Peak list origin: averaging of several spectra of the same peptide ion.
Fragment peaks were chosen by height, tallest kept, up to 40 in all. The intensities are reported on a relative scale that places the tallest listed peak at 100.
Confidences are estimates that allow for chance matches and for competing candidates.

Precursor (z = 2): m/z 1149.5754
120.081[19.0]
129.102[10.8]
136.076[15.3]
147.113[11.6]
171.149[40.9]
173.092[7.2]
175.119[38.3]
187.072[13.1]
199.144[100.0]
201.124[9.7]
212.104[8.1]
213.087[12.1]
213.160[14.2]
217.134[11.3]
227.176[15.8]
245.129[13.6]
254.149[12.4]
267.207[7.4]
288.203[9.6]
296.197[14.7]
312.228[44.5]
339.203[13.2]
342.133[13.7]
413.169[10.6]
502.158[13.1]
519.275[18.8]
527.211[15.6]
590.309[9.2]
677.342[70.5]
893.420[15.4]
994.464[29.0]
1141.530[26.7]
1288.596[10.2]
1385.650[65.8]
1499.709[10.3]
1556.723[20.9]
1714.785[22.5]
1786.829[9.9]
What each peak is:
m/z 120.081: Imm-F
m/z 171.149: a2+
m/z 175.119: y1+
m/z 199.144: b2+
m/z 201.124: internal-LS
m/z 213.087: internal-N(deam)P
m/z 213.160: internal-VI
m/z 217.134: internal-PF-CO
m/z 227.176: internal-IL
m/z 245.129: internal-PF
m/z 288.203: y2+
m/z 312.228: b3+
m/z 519.275: y4+
m/z 590.309: y5+
m/z 677.342: y6+
m/z 893.420: y8+
m/z 994.464: y9+
m/z 1141.530: y10+
m/z 1288.596: y11+
m/z 1385.650: y12+
m/z 1786.829: y17+
First choice: VVILSAGTGN(deam)PFFTTDSAAC(cam)LR
Probability correct: 0.99
Molecular formula: C101H160N26O33S
Backbone bonds with an ion: 13 of 21
From protein: Uridylate kinase (pyrH, P0A7E9)
Residues: 131-152
Organism: Escherichia coli
Order not fixed by the main ion series: L4-S5, A6-N10, T15-D16, A19-C20

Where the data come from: The sample analysed here came from Escherichia coli. Fragmentation used: HCD.